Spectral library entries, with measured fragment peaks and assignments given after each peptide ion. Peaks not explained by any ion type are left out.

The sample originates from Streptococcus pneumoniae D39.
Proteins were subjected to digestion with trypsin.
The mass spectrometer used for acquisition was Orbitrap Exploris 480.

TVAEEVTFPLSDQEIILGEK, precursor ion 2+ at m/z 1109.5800
201.088 8.7 = internal-AE
201.124 7.9 = b(2)
330.129 9.4 = internal-AEE
401.204 10.4 = b(4)
446.262 13.4 = y(4)
512.234 16.6 = b(5)-H2O
530.247 9.6 = b(5)
559.345 7.6 = y(5)
670.301 12.9 = internal-PLSDQE
929.524 8.6 = y(8)
1000.527 11.4 = y(18)-H2O(2+)
1131.589 11.4 = y(10)
1341.728 100.0 = y(12)
1488.785 34.1 = y(13)
1589.850 24.2 = y(14)
Assignment confidence: 99%